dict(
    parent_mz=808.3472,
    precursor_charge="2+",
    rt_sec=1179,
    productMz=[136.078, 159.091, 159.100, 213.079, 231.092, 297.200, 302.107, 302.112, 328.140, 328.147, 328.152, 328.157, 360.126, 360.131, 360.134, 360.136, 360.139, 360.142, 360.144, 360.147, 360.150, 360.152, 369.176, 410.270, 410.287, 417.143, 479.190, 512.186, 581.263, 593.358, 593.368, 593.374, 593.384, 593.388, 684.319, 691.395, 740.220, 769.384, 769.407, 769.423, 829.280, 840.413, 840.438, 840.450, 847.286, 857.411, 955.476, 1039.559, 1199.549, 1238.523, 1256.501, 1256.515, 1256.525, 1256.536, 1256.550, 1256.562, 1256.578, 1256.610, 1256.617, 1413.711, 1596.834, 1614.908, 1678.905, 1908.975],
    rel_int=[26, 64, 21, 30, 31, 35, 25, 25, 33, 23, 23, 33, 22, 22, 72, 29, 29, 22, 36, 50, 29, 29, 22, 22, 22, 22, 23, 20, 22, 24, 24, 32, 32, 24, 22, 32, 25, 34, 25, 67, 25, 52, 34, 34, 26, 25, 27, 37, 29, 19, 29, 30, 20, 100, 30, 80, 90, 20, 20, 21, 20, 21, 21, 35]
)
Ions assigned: 360.139 = y3, 769.407 = y7, 840.450 = y8, 955.476 = y9, 1199.549 = y11, 417.143 = b3, 847.286 = b7, 1256.536 = b11, 684.319 = y12-H2O 2+, 829.280 = b7-H2O, 1238.523 = b11-H2O, 159.091 = imm. W
Peptide: DDWDEDAPAKIPDE
Assignment confidence: high, 90%
Mods: none
Molecular formula: C69H98N16O29
Monoisotopic mass: 1614.6686 Da
Matched intensity: 21%
Cleavages seen: 5 of 13
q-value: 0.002
Source protein: Calnexin (CANX, P27824)
Protein's organism: Homo sapiens
Precursor neutral mass: 1614.680 Da
Order not shown by the fragments: D1-W3, D4-E5, P8-I11, P12-E14

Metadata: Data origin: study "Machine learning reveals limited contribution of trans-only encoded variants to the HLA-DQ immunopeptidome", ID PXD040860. Sample origin: Homo sapiens. Prep note: protease digestion skipped. The instrument used was TripleTOF 5600.